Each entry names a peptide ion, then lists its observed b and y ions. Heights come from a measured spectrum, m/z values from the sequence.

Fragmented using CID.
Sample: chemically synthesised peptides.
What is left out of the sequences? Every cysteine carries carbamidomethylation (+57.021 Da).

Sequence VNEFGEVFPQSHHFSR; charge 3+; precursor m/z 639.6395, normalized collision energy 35
moz 205.113, height 7, label y3++;
moz 214.119, height 90, label b2+;
moz 262.151, height 16, label y2+;
moz 342.172, height 9, label y5++;
moz 343.161, height 117, label b3+;
moz 385.688, height 5, label y6++;
moz 409.219, height 53, label y3+;
moz 449.718, height 18, label y7++;
moz 490.230, height 85, label b4+;
moz 498.244, height 183, label y8++;
moz 546.278, height 106, label y4+;
moz 547.251, height 29, label b5+;
moz 571.778, height 307, label y9++;
moz 621.312, height 782, label y10++;
moz 676.294, height 38, label b6+;
moz 683.337, height 10, label y5+;
moz 685.834, height 166, label y11++;
moz 686.320, height 166, label b12++;
moz 714.344, height 999, label y12++;
moz 754.849, height 15, label b13++;
moz 770.369, height 30, label y6+;
moz 775.362, height 36, label b7+;
moz 787.879, height 754, label y13++;
moz 828.384, height 18, label b14++;
moz 852.400, height 838, label y14++;
moz 898.428, height 7, label y7+;
moz 909.421, height 203, label y15++;
moz 922.430, height 20, label b8+;
moz 995.481, height 23, label y8+;
moz 1019.483, height 136, label b9+;
moz 1142.549, height 5, label y9+;
moz 1147.542, height 3, label b10+

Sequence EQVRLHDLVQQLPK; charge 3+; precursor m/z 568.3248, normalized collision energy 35
moz 243.158, height 9, label y4++;
moz 244.166, height 488, label y2+;
moz 257.143, height 52, label b4++;
moz 258.108, height 54, label b2+;
moz 307.187, height 15, label y5++;
moz 356.721, height 57, label y6++;
moz 357.177, height 135, label b3+;
moz 357.250, height 135, label y3+;
moz 382.214, height 164, label b6++;
moz 413.263, height 37, label y7++;
moz 439.728, height 452, label b7++;
moz 470.777, height 91, label y8++;
moz 485.308, height 181, label y4+;
moz 496.270, height 745, label b8++;
moz 539.306, height 210, label y9++;
moz 545.804, height 301, label b9++;
moz 595.848, height 132, label y10++;
moz 609.833, height 458, label b10++;
moz 613.367, height 763, label y5+;
moz 626.362, height 82, label b5+;
moz 673.862, height 423, label b11++;
moz 673.899, height 423, label y11++;
moz 712.435, height 999, label y6+;
moz 723.433, height 624, label y12++;
moz 730.404, height 600, label b12++;
moz 763.421, height 112, label b6+;
moz 778.931, height 101, label b13++;
moz 787.462, height 77, label y13++;
moz 825.519, height 627, label y7+;
moz 878.448, height 48, label b7+;
moz 940.546, height 593, label y8+;
moz 991.532, height 41, label b8+;
moz 1077.605, height 11, label y9+;
moz 1090.600, height 40, label b9+;
moz 1190.689, height 2, label y10+;
moz 1218.659, height 13, label b10+;
moz 1346.718, height 2, label b11+;
moz 1346.790, height 2, label y11+

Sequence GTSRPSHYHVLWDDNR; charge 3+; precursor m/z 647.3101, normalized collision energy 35
moz 202.598, height 5, label y3++;
moz 246.108, height 4, label b3+;
moz 250.135, height 1, label b5++;
moz 260.112, height 30, label y4++;
moz 289.162, height 338, label y2+;
moz 293.651, height 10, label b6++;
moz 353.151, height 29, label y5++;
moz 362.180, height 15, label b7++;
moz 402.210, height 36, label b4+;
moz 404.189, height 98, label y3+;
moz 443.712, height 61, label b8++;
moz 459.227, height 22, label y7++;
moz 499.262, height 43, label b5+;
moz 512.241, height 539, label b9++;
moz 519.216, height 135, label y4+;
moz 527.757, height 197, label y8++;
moz 561.776, height 705, label b10++;
moz 586.294, height 40, label b6+;
moz 609.289, height 197, label y9++;
moz 618.318, height 488, label b11++;
moz 677.818, height 22, label y10++;
moz 705.295, height 359, label y5+;
moz 711.357, height 94, label b12++;
moz 721.334, height 38, label y11++;
moz 723.353, height 152, label b7+;
moz 768.871, height 429, label b13++;
moz 769.860, height 166, label y12++;
moz 818.379, height 598, label y6+;
moz 826.384, height 999, label b14++;
moz 847.911, height 18, label y13++;
moz 883.406, height 78, label b15++;
moz 886.417, height 226, label b8+;
moz 891.427, height 27, label y14++;
moz 917.448, height 287, label y7+;
moz 1023.476, height 42, label b9+;
moz 1054.506, height 46, label y8+;
moz 1122.544, height 21, label b10+;
moz 1217.570, height 4, label y9+;
moz 1235.628, height 5, label b11+

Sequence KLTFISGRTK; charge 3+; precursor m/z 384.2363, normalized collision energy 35
moz 147.113, height 14, label y1+;
moz 172.121, height 1, label b3++;
moz 231.145, height 13, label y4++;
moz 242.186, height 21, label b2+;
moz 248.160, height 9, label y2+;
moz 274.661, height 236, label y5++;
moz 302.197, height 7, label b5++;
moz 331.203, height 71, label y6++;
moz 343.234, height 10, label b3+;
moz 345.713, height 41, label b6++;
moz 404.737, height 91, label y7++;
moz 452.274, height 13, label b8++;
moz 455.261, height 372, label y8++;
moz 461.283, height 132, label y4+;
moz 490.302, height 360, label b4+;
moz 502.798, height 56, label b9++;
moz 511.803, height 999, label y9++;
moz 548.315, height 569, label y5+;
moz 603.386, height 81, label b5+;
moz 661.399, height 27, label y6+;
moz 690.419, height 1, label b6+;
moz 808.468, height 14, label y7+;
moz 909.515, height 2, label y8+

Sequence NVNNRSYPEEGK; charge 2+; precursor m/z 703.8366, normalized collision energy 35
moz 204.134, height 68, label y2+;
moz 214.119, height 21, label b2+;
moz 328.162, height 15, label b3+;
moz 333.177, height 203, label y3+;
moz 405.187, height 3, label y7++;
moz 442.204, height 9, label b4+;
moz 462.219, height 30, label y4+;
moz 473.230, height 11, label b8++;
moz 483.238, height 16, label y8++;
moz 537.752, height 28, label b9++;
moz 540.259, height 32, label y9++;
moz 559.272, height 813, label y5+;
moz 597.281, height 224, label y10++;
moz 598.306, height 139, label b5+;
moz 602.273, height 29, label b10++;
moz 630.784, height 12, label b11++;
moz 646.815, height 65, label y11++;
moz 685.338, height 261, label b6+;
moz 722.336, height 61, label y6+;
moz 809.368, height 108, label y7+;
moz 848.401, height 999, label b7+;
moz 945.454, height 46, label b8+;
moz 965.469, height 27, label y8+;
moz 1074.496, height 454, label b9+;
moz 1079.512, height 39, label y9+;
moz 1193.555, height 105, label y10+;
moz 1203.539, height 437, label b10+;
moz 1260.560, height 146, label b11+;
moz 1292.623, height 4, label y11+

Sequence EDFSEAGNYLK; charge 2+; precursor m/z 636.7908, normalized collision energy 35
moz 245.077, height 60, label b2+;
moz 260.197, height 75, label y2+;
moz 297.666, height 1, label y5++;
moz 333.184, height 1, label y6++;
moz 392.145, height 50, label b3+;
moz 423.260, height 135, label y3+;
moz 441.222, height 30, label y8++;
moz 479.177, height 35, label b4+;
moz 514.756, height 153, label y9++;
moz 537.303, height 101, label y4+;
moz 572.269, height 289, label y10++;
moz 594.325, height 825, label y5+;
moz 608.220, height 99, label b5+;
moz 665.362, height 999, label y6+;
moz 679.257, height 87, label b6+;
moz 736.278, height 17, label b7+;
moz 794.404, height 309, label y7+;
moz 850.321, height 24, label b8+;
moz 881.436, height 366, label y8+;
moz 1013.385, height 34, label b9+;
moz 1028.505, height 154, label y9+;
moz 1126.469, height 59, label b10+;
moz 1143.532, height 5, label y10+

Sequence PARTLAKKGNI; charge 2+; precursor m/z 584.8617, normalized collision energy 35
moz 169.097, height 3, label b2+;
moz 246.145, height 17, label y2+;
moz 270.169, height 1, label b5++;
moz 280.182, height 1, label y5++;
moz 303.166, height 20, label y3+;
moz 305.687, height 1, label b6++;
moz 325.198, height 67, label b3+;
moz 369.735, height 61, label b7++;
moz 372.242, height 1, label y7++;
moz 422.766, height 4, label y8++;
moz 426.246, height 34, label b4+;
moz 431.261, height 366, label y4+;
moz 433.782, height 539, label b8++;
moz 462.293, height 243, label b9++;
moz 500.817, height 33, label y9++;
moz 519.314, height 470, label b10++;
moz 536.335, height 46, label y10++;
moz 539.330, height 119, label b5+;
moz 559.356, height 119, label y5+;
moz 610.367, height 276, label b6+;
moz 630.393, height 62, label y6+;
moz 738.462, height 999, label b7+;
moz 743.477, height 24, label y7+;
moz 844.525, height 61, label y8+;
moz 866.557, height 241, label b8+;
moz 923.578, height 54, label b9+;
moz 1000.626, height 7, label y9+;
moz 1037.621, height 3, label b10+;
moz 1071.663, height 4, label y10+

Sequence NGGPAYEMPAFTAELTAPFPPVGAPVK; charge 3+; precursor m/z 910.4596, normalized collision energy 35
moz 343.234, height 52, label y3+;
moz 382.737, height 27, label y8++;
moz 397.183, height 20, label b5+;
moz 414.271, height 13, label y4+;
moz 456.271, height 9, label y9++;
moz 471.293, height 38, label y5+;
moz 504.797, height 64, label y10++;
moz 540.316, height 49, label y11++;
moz 560.246, height 57, label b6+;
moz 570.361, height 6, label y6+;
moz 647.382, height 17, label y13++;
moz 667.414, height 45, label y7+;
moz 689.289, height 90, label b7+;
moz 747.422, height 43, label y15++;
moz 764.466, height 226, label y8+;
moz 820.329, height 82, label b8+;
moz 871.480, height 34, label y17++;
moz 911.535, height 4, label y9+;
moz 988.419, height 104, label b10+;
moz 1008.588, height 999, label y10+;
moz 1021.045, height 19, label y20++;
moz 1079.625, height 112, label y11+;
moz 1085.566, height 41, label y21++;
moz 1135.488, height 50, label b11+;
moz 1180.672, height 70, label y12+;
moz 1236.535, height 32, label b12+;
moz 1279.654, height 30, label y25++;
moz 1293.757, height 18, label y13+;
moz 1307.573, height 32, label b13+;
moz 1422.799, height 9, label y14+;
moz 1436.615, height 39, label b14+;
moz 1493.836, height 2, label y15+;
moz 1650.747, height 21, label b16+;
moz 1721.784, height 65, label b17+;
moz 1965.905, height 48, label b19+